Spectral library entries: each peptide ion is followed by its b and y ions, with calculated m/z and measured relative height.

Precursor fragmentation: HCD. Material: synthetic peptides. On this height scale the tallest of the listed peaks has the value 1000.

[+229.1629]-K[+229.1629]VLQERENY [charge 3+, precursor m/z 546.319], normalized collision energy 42
182.081 Th, 370 <y1+>
294.218 Th, 520 <b1++>
296.124 Th, 100 <y2+>
343.752 Th, 690 <b2++>
400.294 Th, 1000 <b3++>
464.323 Th, 720 <b4++>
528.845 Th, 930 <b5++>
581.268 Th, 280 <y4+>
587.428 Th, 190 <b1+>
686.497 Th, 60 <b2+>
710.310 Th, 140 <y5+>
799.581 Th, 90 <b3+>
838.369 Th, 260 <y6+>
951.453 Th, 390 <y7+>
1050.521 Th, 310 <y8+>

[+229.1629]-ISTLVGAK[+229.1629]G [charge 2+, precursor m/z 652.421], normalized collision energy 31
343.254 Th, 1000 <b1+>
430.286 Th, 330 <b2+>
433.297 Th, 250 <y2+>
504.334 Th, 170 <y3+>
531.334 Th, 340 <b3+>
561.356 Th, 990 <y4+>
614.905 Th, 1000 <b8++>
644.418 Th, 790 <b4+>
660.424 Th, 780 <y5+>
743.486 Th, 590 <b5+>
773.508 Th, 280 <y6+>
800.508 Th, 130 <b6+>
871.545 Th, 130 <b7+>
874.556 Th, 220 <y7+>
961.588 Th, 890 <y8+>

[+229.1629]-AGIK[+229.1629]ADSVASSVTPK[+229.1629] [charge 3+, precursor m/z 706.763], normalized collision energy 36
237.168 Th, 60 <y2++>
287.692 Th, 20 <y3++>
301.207 Th, 80 <b1+>
358.229 Th, 40 <b2+>
376.276 Th, 210 <y1+>
414.789 Th, 70 <b4++>
450.308 Th, 40 <b5++>
471.313 Th, 50 <b3+>
473.328 Th, 920 <y2+>
507.821 Th, 1000 <b6++>
551.337 Th, 280 <b7++>
574.376 Th, 240 <y3+>
600.871 Th, 240 <b8++>
636.390 Th, 220 <b9++>
673.445 Th, 60 <y4+>
679.906 Th, 140 <b10++>
723.422 Th, 150 <b11++>
760.477 Th, 60 <y5+>
772.956 Th, 60 <b12++>
823.480 Th, 70 <b13++>
824.488 Th, 30 <y12++>
847.509 Th, 70 <y6+>
909.540 Th, 20 <y14++>
918.546 Th, 60 <y7+>
1014.635 Th, 20 <b6+>
1017.614 Th, 10 <y8+>
1104.646 Th, 50 <y9+>

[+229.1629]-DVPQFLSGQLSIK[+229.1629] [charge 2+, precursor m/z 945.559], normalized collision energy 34
345.197 Th, 810 <b1+>
376.276 Th, 450 <y1+>
444.266 Th, 1000 <b2+>
489.360 Th, 150 <y2+>
541.318 Th, 60 <b3+>
576.392 Th, 270 <y3+>
669.377 Th, 180 <b4+>
689.476 Th, 150 <y4+>
723.930 Th, 120 <y11++>
773.464 Th, 30 <y12++>
816.445 Th, 190 <b5+>
817.534 Th, 30 <y5+>
874.556 Th, 180 <y6+>
929.529 Th, 170 <b6+>
961.588 Th, 310 <y7+>
1016.561 Th, 80 <b7+>
1073.583 Th, 30 <b8+>
1074.672 Th, 140 <y8+>
1201.641 Th, 80 <b9+>
1221.740 Th, 120 <y9+>
1314.725 Th, 60 <b10+>
1349.799 Th, 30 <y10+>
1401.758 Th, 50 <b11+>
1446.852 Th, 450 <y11+>
1514.842 Th, 30 <b12+>
1545.920 Th, 50 <y12+>

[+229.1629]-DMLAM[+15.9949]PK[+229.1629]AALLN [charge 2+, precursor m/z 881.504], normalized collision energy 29
133.061 Th, 35 <y1+>
246.145 Th, 47 <y2+>
345.197 Th, 341 <b1+>
476.238 Th, 200 <b2+>
589.322 Th, 329 <b3+>
631.356 Th, 200 <b7++>
660.359 Th, 341 <b4+>
666.875 Th, 212 <b8++>
702.393 Th, 494 <b9++>
758.935 Th, 929 <b10++>
807.394 Th, 282 <b5+>
815.477 Th, 1000 <b11++>
955.614 Th, 376 <y7+>
1102.649 Th, 59 <y8+>
1173.686 Th, 71 <y9+>
1286.770 Th, 59 <y10+>
1417.811 Th, 35 <y11+>

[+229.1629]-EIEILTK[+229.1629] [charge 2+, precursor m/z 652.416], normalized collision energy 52
359.213 Th, 1000 <b1+>
376.276 Th, 150 <y1+>
472.297 Th, 290 <b2+>
477.323 Th, 110 <y2+>
590.407 Th, 50 <y3+>
601.339 Th, 480 <b3+>
714.424 Th, 50 <b4+>

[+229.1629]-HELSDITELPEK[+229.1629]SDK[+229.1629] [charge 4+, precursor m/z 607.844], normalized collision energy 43
184.118 Th, 40 <b1++>
248.639 Th, 220 <b2++>
305.182 Th, 230 <b3++>
348.698 Th, 170 <b4++>
367.229 Th, 500 <b1+>
376.276 Th, 490 <y1+>
387.901 Th, 70 <y6+++>
406.211 Th, 900 <b5++>
462.753 Th, 30 <b6++>
468.300 Th, 250 <y4++>
491.303 Th, 60 <y2+>
496.272 Th, 600 <b2+>
513.277 Th, 30 <b7++>
532.821 Th, 160 <y5++>
577.798 Th, 10 <b8++>
578.335 Th, 130 <y3+>
581.348 Th, 1000 <y6++>
609.356 Th, 170 <b3+>
637.890 Th, 110 <y7++>
696.388 Th, 90 <b4+>
702.411 Th, 40 <y8++>
752.935 Th, 60 <y9++>
811.415 Th, 590 <b5+>
924.499 Th, 50 <b6+>
1025.547 Th, 20 <b7+>
1154.589 Th, 20 <b8+>
1161.688 Th, 20 <y6+>